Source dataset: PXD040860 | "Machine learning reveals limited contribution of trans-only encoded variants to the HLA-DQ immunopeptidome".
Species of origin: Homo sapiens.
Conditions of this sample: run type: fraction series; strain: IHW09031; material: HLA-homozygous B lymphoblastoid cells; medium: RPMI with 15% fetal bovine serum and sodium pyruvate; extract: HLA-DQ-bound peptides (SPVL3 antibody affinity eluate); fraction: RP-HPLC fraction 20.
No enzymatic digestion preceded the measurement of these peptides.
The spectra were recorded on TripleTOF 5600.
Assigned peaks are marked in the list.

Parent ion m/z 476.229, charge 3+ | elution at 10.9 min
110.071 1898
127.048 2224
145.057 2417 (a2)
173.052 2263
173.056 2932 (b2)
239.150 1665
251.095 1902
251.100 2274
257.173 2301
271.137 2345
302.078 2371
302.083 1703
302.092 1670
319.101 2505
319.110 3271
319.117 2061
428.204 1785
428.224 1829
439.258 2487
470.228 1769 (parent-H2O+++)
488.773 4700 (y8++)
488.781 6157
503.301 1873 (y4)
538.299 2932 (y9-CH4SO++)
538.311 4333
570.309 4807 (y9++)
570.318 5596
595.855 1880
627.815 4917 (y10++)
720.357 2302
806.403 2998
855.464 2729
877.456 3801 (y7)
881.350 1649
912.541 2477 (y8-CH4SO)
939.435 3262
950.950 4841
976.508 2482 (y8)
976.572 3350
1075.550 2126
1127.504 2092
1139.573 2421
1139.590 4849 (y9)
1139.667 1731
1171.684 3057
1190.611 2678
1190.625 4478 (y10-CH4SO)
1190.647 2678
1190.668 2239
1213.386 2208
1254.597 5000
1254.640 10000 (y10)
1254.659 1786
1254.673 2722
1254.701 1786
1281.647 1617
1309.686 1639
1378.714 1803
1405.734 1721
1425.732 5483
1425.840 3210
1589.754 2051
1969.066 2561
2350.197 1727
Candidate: GDDYVRAM(+15.99)TNLR [high, 90%]
Modifications: oxidation on M8 | Chemical formula: C58H95N19O21S | Calculated mass: 1425.6671 Da | Cleavages seen: 5 of 11 | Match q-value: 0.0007 | From protein: Serotransferrin (TF, Q29443) | Protein positions: 677-688 | Taxon: Bos taurus | Order not fixed by the main ion series: G1-D2, R6-M8, T9-R12